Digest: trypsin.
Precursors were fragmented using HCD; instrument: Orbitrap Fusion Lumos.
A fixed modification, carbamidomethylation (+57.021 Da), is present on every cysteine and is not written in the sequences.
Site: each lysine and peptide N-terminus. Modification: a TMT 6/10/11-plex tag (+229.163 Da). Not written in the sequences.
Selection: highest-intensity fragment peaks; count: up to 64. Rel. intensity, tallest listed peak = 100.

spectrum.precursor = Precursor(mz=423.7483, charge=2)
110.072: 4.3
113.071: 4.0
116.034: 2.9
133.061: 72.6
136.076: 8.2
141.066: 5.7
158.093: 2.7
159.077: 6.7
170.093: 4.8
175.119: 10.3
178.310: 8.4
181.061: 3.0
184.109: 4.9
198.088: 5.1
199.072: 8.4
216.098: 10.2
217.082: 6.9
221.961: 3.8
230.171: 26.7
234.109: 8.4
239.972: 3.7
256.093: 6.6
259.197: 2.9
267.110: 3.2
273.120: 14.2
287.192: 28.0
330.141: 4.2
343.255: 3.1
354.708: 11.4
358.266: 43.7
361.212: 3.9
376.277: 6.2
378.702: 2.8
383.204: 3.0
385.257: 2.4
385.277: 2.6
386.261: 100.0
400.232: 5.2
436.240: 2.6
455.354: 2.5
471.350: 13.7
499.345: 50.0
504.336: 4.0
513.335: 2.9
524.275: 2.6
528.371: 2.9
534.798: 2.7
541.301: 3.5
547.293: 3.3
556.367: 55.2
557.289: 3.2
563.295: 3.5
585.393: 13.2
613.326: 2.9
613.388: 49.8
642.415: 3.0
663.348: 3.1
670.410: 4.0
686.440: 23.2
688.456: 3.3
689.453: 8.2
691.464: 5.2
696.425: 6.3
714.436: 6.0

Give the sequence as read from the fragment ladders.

The precursor's neutral mass is 845.482 Da, given m/z 423.7483 and charge 2+.

b ladder, starting at 1.007 for a proton, read from the N-terminus:
b1 287.192: +286.185 = G with the terminal +229.16
b2 386.261: +99.069 = V
b3 499.345: +113.084 = L/I
b4 556.367: +57.022 = G
b5 613.388: +57.021 = G
b6 714.436: +101.048 = T
Step from the final b ion to the whole peptide (MH+ - H2O): 114.04 = N

With a calculated mass of 845.481 Da, GVLGGTN is the matched peptide. Caveat: nothing in these steps tells L from I.

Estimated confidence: probable
Assignments: y1-NH3 116.034; y1 133.061; int(GT-H2O) 141.066; int(GT) 159.077; y2-H2O 216.098; y2-NH3 217.082; intact tag 230.171; y2 234.109; a1 259.197; y3-H2O 273.120; b1 287.192; y4-H2O 330.141; a2 358.266; b2 386.261; a3 471.350; b3 499.345; a4 528.371; b4 556.367; a5 585.393; b5 613.388; a6 686.440; b6-H2O 696.425; b6 714.436